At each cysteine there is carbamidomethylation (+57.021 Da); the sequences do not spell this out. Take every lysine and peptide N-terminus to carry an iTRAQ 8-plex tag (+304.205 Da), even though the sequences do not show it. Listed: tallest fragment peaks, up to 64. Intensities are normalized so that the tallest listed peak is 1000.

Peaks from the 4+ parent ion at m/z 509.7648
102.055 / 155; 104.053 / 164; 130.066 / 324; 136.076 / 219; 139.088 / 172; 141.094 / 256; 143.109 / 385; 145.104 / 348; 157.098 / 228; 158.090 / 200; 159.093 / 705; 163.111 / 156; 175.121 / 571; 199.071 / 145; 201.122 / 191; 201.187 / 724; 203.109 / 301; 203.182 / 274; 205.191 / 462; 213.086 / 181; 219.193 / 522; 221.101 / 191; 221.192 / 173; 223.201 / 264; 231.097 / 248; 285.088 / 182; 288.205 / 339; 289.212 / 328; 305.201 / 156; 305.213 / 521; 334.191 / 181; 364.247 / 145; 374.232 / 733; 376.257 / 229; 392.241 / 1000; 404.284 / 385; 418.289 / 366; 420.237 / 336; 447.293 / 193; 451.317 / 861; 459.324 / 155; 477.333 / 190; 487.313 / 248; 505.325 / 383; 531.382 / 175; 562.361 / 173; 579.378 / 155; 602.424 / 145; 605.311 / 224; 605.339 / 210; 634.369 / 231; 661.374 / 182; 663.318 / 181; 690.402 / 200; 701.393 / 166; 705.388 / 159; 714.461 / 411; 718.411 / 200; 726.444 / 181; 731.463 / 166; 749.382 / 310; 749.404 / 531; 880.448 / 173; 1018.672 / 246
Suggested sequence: SIEDMTEEAFQK [near certain]
Theoretical neutral mass: 2035.0393 Da
Intensity explained: 27%
Backbone bonds with an ion: 8 of 11
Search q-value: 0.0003
Protein: Insulin degrading enzyme (IDE, A0ABI7XGX2)
Residues: 1073-1084
Organism: Felis catus
Observed mass: 2035.030 Da
Residues the ladder does not order: T6-A9
Peak labels: {"102.055": "immonium E", "104.053": "immonium M", "305.213": "tag ion", "364.247": "a1", "392.241": "b1", "451.317": "y1", "477.333": "a2", "487.313": "b2-18", "505.325": "b2", "562.361": "y2-17", "579.378": "y2", "634.369": "b3", "726.444": "y3", "749.404": "b4", "880.448": "b5"}

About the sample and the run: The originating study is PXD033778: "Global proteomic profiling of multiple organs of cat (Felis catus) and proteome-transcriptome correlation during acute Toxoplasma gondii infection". The analysed material came from Felis catus. Digestion of the proteins employed trypsin. Recorded on TripleTOF 5600.